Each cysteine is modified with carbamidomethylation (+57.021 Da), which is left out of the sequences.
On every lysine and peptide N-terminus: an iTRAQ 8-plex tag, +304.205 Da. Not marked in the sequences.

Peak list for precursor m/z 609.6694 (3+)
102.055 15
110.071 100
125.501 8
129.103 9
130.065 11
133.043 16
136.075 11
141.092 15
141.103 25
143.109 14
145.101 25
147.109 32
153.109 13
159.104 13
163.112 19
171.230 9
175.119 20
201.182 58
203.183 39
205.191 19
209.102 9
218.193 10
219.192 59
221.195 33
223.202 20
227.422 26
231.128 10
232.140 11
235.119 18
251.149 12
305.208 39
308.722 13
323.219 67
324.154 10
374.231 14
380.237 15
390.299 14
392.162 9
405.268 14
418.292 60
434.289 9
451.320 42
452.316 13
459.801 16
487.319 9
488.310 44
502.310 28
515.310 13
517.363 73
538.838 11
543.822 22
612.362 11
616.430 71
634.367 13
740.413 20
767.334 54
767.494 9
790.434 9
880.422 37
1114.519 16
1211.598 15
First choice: IVVPPHLGYGEEGR
Assignment confidence: very high, 99%
Modifications: only the fixed ones
Error: -7.1 ppm
Matched intensity: 34%
Cleavages seen: 8 of 13
Observed mass: 1825.986 Da
Annotation: imm E (102.055), imm H (110.071), imm Y (136.075), y1 (175.119), y2 (232.140), a1 (390.299), b1 (418.292), b2 (517.363), b3 (616.430), y7 (767.334), y8 (880.422), y10 (1114.519), y11 (1211.598)

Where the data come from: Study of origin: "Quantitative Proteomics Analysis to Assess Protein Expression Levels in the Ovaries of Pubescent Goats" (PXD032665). organism=Capra hircus. Conditions of this sample: strain: Anhui white goat; material: ovary; itraq mix: prepubertal and pubertal ovaries. Enzyme used for proteolysis: trypsin. The instrument used was Q Exactive HF.